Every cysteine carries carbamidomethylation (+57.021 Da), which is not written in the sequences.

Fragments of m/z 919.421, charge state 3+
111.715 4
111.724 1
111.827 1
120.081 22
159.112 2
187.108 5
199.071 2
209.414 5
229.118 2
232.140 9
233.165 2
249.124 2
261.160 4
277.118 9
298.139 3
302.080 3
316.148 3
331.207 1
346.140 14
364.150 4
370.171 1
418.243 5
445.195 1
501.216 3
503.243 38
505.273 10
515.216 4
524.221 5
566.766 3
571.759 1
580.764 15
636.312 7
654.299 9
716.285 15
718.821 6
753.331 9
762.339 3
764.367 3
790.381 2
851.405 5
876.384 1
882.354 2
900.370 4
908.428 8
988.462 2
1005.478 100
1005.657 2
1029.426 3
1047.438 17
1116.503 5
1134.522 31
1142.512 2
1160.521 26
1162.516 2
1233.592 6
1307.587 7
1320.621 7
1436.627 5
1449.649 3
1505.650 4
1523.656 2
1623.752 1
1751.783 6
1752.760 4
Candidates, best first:
1. EDDREAPSFLFESVEPGSQMSSVGR [very strong, 99%]
Modified residues: none; Elemental formula: C116H178N32O44S; Share of listed intensity explained: 94%; Cleavages seen: 17 of 24; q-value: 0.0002; Precursor neutral mass: 2755.241 Da; Stretches of unproven order: E1-A6, P7-S8, G24-R25
What each peak is:
F immonium: 120.08
int. SV-CO: 159.11
int. SV: 187.11
int. VE: 229.12
y2: 232.14
int. FL-CO: 233.17
int. FE-CO: 249.12
int. FL: 261.16
int. FE: 277.12
int. EAP: 298.14
int. ESV: 316.15
y3: 331.21
int. FES-H2O: 346.14
int. FES: 364.15
int. PGSQ: 370.17
y4: 418.24
int. ESVE: 445.20
int. PGSQM: 501.22
y10++: 503.24
y5: 505.27
b9-H2O++: 515.22
b9++: 524.22
b10-H2O++: 571.76
b10++: 580.76
y6: 636.31
b11++: 654.30
b6: 716.29
b12++: 718.82
b13-H2O++: 753.33
b13++: 762.34
y7: 764.37
y8: 851.41
b15++: 876.38
b8-H2O: 882.35
b8: 900.37
y9: 908.43
y10-NH3: 988.46
y10: 1005.48
b9-H2O: 1029.43
b9: 1047.44
y11-H2O: 1116.50
y11: 1134.52
b10-H2O: 1142.51
b10: 1160.52
y12: 1233.59
b11: 1307.59
y13: 1320.62
b12: 1436.63
y14: 1449.65
b13-H2O: 1505.65
b13: 1523.66
b15: 1751.78

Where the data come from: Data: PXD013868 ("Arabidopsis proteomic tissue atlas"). This sample is of Arabidopsis thaliana origin. Digested with trypsin. The mass spectrometer used was Q Exactive HF, with HCD as the fragmentation method.